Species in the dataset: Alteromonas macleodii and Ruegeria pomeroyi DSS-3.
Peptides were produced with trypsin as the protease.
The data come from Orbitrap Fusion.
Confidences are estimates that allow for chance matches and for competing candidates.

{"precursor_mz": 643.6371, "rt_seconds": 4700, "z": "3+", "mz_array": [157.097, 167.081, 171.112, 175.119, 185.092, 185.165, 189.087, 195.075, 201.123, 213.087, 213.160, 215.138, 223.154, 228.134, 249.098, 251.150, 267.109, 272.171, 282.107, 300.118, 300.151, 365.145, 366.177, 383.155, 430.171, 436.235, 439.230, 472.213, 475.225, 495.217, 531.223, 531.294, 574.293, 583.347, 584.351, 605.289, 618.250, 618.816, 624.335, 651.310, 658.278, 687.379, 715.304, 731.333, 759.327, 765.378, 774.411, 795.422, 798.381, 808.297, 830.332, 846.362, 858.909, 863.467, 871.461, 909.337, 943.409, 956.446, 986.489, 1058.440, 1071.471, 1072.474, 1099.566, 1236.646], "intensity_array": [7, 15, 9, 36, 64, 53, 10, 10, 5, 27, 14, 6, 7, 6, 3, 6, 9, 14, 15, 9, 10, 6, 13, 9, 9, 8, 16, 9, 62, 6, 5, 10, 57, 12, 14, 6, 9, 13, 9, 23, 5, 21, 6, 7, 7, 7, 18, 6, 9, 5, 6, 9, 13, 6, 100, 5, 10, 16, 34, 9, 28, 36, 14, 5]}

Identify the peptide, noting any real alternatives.
DPSTYEHIDPSLVGNER (prob. 0.99)

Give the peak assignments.
175.119,y1
475.225,y4
574.293,y5
687.379,y6
774.411,y7
871.461,y8
436.235,y8++
986.489,y9
1099.566,y10
618.816,y11++
858.909,y15++
213.087,b2
300.118,b3
830.332,b7
943.409,b8
472.213,b8++
1058.440,b9
195.075,b2-H2O
282.107,b3-H2O
383.155,b4-H2O
185.092,a2
157.097,internal VG
189.087,internal ST
201.123,internal SL
223.154,internal HI-CO
249.098,internal EH-H2O
251.150,internal HI
267.109,internal EH
366.177,internal HID
430.171,internal YEH
495.217,internal EHID
715.304,internal PSTYEH
Further peaks fit a co-eluting peptide: VIDGTFPDYTR, charge 2, m/z 642.32; its peaks: b2 213.160, y3 439.230, y5 651.310, y6 798.381, y8 956.446, y9 1071.471